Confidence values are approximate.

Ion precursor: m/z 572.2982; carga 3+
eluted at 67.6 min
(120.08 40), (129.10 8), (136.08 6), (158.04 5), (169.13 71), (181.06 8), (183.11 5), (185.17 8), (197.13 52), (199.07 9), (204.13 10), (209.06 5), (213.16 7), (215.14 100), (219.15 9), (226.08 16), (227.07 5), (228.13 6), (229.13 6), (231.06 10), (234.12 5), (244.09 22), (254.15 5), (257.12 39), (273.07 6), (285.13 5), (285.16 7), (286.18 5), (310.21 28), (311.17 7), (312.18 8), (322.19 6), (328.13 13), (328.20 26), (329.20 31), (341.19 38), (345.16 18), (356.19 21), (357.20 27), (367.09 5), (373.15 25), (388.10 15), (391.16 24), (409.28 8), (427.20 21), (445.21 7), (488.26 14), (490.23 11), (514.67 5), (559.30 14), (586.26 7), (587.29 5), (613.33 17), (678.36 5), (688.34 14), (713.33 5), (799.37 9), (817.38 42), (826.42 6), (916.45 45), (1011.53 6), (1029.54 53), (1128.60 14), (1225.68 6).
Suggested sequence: ENFVPVLVEEAFHGK 99%
Modifications: none
Theoretical neutral mass: 1713.8726 Da
Precursor mass error: +0.1 ppm
Intensity explained: 43%
Protein's organism: Homo sapiens
Observed mass: 1713.873 Da
Peak annotations:
mz,ion
120.08,imm. F
129.10,y1-H2O
204.13,y2
226.08,b2-H2O
227.07,b2-NH3
244.09,b2
310.21,int(PVL)
341.19,y3
373.15,b3-H2O
391.16,b3
409.28,int(VPVL)
488.26,y4
490.23,b4
559.30,y5
587.29,b5
613.33,y11++
688.34,y6
799.37,y7-H2O
817.38,y7
916.45,y8
1011.53,y9-H2O
1029.54,y9
1128.60,y10

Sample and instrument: The sample originates from Homo sapiens. The sample: clinical group: histologically normal; time: adult; material: monocytes; extract: basic reversed-phase peptide fractionation; method: basic reversed-phase fractionation, LTQ Orbitrap Elite; fraction: 15. Fragmented by HCD.